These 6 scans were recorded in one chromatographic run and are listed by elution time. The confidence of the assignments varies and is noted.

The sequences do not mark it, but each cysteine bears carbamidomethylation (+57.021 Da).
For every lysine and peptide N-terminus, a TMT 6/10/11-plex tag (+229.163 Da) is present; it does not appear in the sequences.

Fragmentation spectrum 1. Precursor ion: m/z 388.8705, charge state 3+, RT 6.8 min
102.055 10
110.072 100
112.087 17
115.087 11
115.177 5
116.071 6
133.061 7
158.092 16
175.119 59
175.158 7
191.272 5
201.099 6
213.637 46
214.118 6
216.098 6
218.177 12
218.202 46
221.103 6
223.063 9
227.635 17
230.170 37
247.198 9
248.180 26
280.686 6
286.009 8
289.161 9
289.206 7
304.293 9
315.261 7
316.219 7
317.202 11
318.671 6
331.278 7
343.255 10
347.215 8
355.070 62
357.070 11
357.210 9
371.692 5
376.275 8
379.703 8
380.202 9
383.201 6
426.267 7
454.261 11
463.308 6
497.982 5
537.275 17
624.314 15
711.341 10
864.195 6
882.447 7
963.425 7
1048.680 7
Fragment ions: immonium H = 110.072 | immonium R-17 = 112.087 | y(1)-17 = 158.092 | y(1) = 175.119 | b(2)^2 = 227.635 | cleaved tag = 230.170 | a(1) = 289.206 | b(1) = 317.202 | a(2) = 426.267 | b(2) = 454.261 | y(4) = 537.275 | y(5) = 624.314 | y(6) = 711.341
Top hit: SHSSSQFR
Estimated confidence: near certain, 98%
PTMs: only the fixed ones; Share of listed intensity explained: 42%

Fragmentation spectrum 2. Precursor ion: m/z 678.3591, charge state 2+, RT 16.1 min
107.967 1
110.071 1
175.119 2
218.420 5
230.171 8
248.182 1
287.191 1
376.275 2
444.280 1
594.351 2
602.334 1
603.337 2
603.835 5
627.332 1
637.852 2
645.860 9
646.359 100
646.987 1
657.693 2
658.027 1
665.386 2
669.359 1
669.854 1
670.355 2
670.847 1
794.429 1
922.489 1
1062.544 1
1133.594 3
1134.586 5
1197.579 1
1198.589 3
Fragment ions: cleaved tag = 230.171 | b(1) = 287.191 | y(1) = 376.275 | y(3) = 594.351 | b(4)-64 = 627.332 | precursor-64^2 = 646.359 | y(4) = 665.386 | precursor-18^2 = 669.359 | precursor-17^2 = 669.854 | precursor-17^2 iso1 = 670.355 | y(5) = 794.429 | y(6) = 922.489
Top hit: GM[Oxidation]QEASMK
Estimated confidence: very likely, 90%
PTMs: oxidation on M2; Share of listed intensity explained: 72%

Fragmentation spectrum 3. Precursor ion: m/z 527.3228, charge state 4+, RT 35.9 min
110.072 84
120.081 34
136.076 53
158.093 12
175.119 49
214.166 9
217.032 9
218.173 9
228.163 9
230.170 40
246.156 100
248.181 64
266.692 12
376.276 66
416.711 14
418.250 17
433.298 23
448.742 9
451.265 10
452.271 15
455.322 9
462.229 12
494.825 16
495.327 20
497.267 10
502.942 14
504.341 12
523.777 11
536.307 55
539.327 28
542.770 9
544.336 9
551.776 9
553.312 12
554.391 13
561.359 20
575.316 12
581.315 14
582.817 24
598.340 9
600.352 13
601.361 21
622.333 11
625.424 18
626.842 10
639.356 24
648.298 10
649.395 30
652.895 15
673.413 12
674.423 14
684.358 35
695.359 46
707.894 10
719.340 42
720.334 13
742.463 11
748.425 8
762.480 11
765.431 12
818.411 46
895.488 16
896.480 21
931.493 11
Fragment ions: immonium F = 120.081 | cleaved tag = 230.170 | y(1) = 376.276 | y(2) = 433.298 | b(6)^2 = 539.327 | y(3) = 561.359 | b(8)^2 = 652.895
Top hit: KGTGFQLNQLQGK
Estimated confidence: very likely, 90%
PTMs: only the fixed ones; Share of listed intensity explained: 16%

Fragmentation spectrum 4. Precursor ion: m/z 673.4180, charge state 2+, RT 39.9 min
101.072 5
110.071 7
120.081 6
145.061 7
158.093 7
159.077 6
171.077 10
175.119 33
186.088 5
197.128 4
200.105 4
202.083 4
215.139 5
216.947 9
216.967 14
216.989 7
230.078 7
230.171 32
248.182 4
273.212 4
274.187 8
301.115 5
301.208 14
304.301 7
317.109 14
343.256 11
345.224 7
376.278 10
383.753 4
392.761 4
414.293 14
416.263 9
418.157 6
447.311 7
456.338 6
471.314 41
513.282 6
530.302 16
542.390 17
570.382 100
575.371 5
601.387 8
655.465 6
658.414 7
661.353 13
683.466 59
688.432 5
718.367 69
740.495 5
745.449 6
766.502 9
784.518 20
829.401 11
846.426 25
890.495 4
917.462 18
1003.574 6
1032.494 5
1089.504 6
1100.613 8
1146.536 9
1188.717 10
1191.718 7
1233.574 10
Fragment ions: cleaved tag = 230.171 | b(1) = 343.256 | y(1) = 376.278 | b(2) = 456.338 | y(4) = 601.387 | b(4) = 658.414 | b(5) = 745.449 | y(7) = 890.495 | y(8) = 1003.574
Top hit: LLMASPAGK
Estimated confidence: very likely, 90%
PTMs: only the fixed ones; Share of listed intensity explained: 11%
Likely also present: AIGVLTSGGDAQGMNAAVR, 3+, precursor 673.03. Ions: y(1) = 175.119 | y(2) = 274.187 | y(3) = 345.224 | b(2) = 414.293 | y(4) = 416.263 | b(3) = 471.314 | y(5) = 530.302 | b(4) = 570.382 | b(5) = 683.466 | y(7) = 718.367 | b(6) = 784.518 | y(8) = 846.426 | y(9) = 917.462 | y(10) = 1032.494 | y(11) = 1089.504 | b(10) = 1100.613 | y(12) = 1146.536

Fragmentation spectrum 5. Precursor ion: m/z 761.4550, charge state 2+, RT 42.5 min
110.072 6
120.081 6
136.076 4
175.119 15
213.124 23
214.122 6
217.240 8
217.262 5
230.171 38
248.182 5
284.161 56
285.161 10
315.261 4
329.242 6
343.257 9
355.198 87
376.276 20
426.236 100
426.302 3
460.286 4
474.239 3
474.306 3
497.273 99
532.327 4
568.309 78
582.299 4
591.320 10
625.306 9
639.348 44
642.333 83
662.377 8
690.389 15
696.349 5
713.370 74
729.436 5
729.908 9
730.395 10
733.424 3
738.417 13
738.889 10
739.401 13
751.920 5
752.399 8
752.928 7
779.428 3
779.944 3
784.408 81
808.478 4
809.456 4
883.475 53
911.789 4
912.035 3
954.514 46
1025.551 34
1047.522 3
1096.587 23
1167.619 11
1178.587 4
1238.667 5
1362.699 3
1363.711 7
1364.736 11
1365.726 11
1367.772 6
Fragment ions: immonium F = 120.081 | cleaved tag = 230.171 | y(1) = 376.276 | precursor-17^2 = 752.928
Top hit: EAVSFALAQK
Estimated confidence: toss-up, 45%
Competing matches: VNIRARNHVGR selected as M+1 (long shot, 15%)

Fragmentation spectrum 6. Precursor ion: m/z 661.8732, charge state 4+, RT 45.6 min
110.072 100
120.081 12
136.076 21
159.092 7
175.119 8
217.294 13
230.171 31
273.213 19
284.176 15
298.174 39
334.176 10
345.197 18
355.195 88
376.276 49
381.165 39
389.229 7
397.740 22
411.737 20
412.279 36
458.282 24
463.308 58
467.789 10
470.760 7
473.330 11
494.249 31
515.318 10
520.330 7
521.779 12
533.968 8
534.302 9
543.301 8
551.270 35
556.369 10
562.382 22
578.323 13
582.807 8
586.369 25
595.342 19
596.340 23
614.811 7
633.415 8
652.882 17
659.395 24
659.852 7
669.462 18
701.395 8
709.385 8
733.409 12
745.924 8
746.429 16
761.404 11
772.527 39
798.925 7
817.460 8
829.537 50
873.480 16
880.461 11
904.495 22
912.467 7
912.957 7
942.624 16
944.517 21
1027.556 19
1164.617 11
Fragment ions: immonium H = 110.072 | immonium W = 159.092 | cleaved tag = 230.171 | y(1) = 376.276 | b(6)^2 = 467.789 | b(12)^3 = 543.301 | b(3) = 556.369 | b(9)^2 = 596.340 | b(10)^2 = 652.882 | y(4) = 659.395 | b(11)^2 = 745.924 | y(5) = 746.429 | y(6) = 817.460 | y(7) = 904.495
Top hit: NVLLHQAGEIWHISASPADK
Estimated confidence: near certain, 99%
PTMs: only the fixed ones; Share of listed intensity explained: 26%
Likely also present: DIHNIYGLYVHM[Oxidation]ATADGLIQR, 4+, precursor 662.10. Ions: y(1) = 175.119 | b(2) = 458.282 | y(5) = 586.369 | b(3) = 595.342 | y(6) = 701.395 | b(4) = 709.385 | y(8) = 873.480 | y(9) = 944.517

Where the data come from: The analysed material came from Rattus norvegicus. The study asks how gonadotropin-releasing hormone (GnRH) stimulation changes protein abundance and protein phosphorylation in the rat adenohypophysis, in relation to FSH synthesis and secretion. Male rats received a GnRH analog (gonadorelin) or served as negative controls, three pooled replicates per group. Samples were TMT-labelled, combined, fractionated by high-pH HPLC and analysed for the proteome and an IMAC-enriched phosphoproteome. Experimental condition: material: adenohypophysis; multiplexed conditions: negative control and GnRH (gonadorelin) treated. Protease: trypsin. Instrument: Q Exactive HF (fragmentation by HCD).